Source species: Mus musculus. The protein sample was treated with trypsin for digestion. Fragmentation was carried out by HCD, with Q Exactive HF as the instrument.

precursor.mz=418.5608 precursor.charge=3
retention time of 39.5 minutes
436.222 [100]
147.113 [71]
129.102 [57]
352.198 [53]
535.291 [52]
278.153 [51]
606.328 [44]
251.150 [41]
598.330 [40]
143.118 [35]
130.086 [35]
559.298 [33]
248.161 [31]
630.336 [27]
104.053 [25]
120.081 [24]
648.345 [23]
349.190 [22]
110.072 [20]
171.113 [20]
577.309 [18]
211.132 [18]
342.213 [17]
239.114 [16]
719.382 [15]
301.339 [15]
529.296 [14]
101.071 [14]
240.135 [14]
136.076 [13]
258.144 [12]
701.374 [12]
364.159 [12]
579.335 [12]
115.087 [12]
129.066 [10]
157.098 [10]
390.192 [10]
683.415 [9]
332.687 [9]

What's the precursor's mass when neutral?
From (m/z − 1.00728) × 3 we get 1252.661 Da.

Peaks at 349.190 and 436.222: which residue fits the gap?
That is a gap of 87.032, so it matches serine (S) (residue mass 87.032).

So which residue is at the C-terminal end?
K, lysine.

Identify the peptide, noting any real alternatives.
IHTPAGAAVSAMK
Conf.: almost certain, 99%

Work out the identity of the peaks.
436.22 is y4 | 147.11 is y1 | 129.10 is y1-18 | 352.20 is b3 | 535.29 is y5 | 278.15 is y2 | 606.33 is y6 | 251.15 is b2 | 143.12 is internal-AV-28 | 130.09 is y1-17 | 559.30 is b6-18 | 630.34 is b7-18 | 104.05 is Imm-M | 648.35 is b7 | 349.19 is y3 | 110.07 is Imm-H | 171.11 is internal-AV | 577.31 is b6 | 239.11 is internal-HT | 719.38 is b8 | 101.07 is internal-AG-28 | 240.14 is internal-AVS-18 | 258.14 is internal-AVS | 701.37 is b8-18 | 129.07 is internal-AG

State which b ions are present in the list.
b2, b3, b6, b7 and b8.

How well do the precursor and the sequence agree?
By calculation the m/z is 418.5605, which means an error of +0.6 ppm.

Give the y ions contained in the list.
y1, y2, y3, y4, y5 and y6.